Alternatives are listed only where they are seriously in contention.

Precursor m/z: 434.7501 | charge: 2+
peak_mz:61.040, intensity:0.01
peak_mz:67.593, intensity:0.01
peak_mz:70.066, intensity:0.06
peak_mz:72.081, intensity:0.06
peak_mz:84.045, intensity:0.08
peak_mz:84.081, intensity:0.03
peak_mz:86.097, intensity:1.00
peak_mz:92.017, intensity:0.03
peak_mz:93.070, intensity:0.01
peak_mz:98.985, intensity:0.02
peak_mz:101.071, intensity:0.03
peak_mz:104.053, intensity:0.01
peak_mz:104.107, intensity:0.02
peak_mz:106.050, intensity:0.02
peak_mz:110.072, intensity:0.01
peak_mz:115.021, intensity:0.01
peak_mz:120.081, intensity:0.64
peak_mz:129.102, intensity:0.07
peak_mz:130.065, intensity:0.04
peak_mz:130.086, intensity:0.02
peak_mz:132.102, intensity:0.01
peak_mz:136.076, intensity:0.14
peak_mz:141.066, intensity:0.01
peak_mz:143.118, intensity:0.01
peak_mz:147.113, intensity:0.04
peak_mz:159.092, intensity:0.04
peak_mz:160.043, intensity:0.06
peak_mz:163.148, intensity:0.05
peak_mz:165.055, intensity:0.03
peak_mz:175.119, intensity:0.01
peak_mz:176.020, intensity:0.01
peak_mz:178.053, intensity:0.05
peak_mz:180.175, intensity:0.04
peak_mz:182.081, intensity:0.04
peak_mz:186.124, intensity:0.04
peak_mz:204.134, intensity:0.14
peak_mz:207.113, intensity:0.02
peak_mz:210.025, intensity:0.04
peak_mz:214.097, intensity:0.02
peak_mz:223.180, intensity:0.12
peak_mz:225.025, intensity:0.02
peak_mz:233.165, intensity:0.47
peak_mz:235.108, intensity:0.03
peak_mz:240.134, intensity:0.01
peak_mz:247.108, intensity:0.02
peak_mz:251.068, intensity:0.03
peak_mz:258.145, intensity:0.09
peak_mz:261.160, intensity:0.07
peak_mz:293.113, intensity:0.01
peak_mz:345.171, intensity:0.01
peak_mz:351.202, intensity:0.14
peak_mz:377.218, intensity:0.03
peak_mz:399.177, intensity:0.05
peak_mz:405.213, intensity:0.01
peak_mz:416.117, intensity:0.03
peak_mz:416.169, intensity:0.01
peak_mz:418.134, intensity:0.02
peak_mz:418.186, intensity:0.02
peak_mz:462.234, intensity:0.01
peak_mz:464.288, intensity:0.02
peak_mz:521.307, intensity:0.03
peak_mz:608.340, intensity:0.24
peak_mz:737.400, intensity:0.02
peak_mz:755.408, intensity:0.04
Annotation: y1 (147.113), y2 (204.134), y3 (351.202), y4 (464.288), y5 (521.307), y6 (608.340), y7 (755.408), b2 (261.160), b4 (405.213), y1-H2O (129.102), y1-NH3 (130.086), y2-H2O (186.124), y7-H2O (737.400), a2 (233.165), a4 (377.218), FS-CO internal (207.113), FS internal (235.108), SGL-H2O internal (240.134), SGL internal (258.145), K-NH3 immonium (84.081), L/I immonium (86.097), F immonium (120.081)
Call: LFSGLFGK [high, 99%]
Mods: none
Formula: C43H65N9O10
Monoisotopic mass: 867.4854 Da
Precursor error: +0.2 ppm
Matched intensity: 70%
Bonds covered: 7 of 7
Observed mass: 867.486 Da
Order not fixed by the main ion series: none

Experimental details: Source organism: Porites lobata. The sample: material: coral fragment; extract: host S9 post-mitochondrial protein fraction, tryptic digest. The peptides come from proteins digested with trypsin. The fragmentation method was HCD, and the measurements were made on Q Exactive.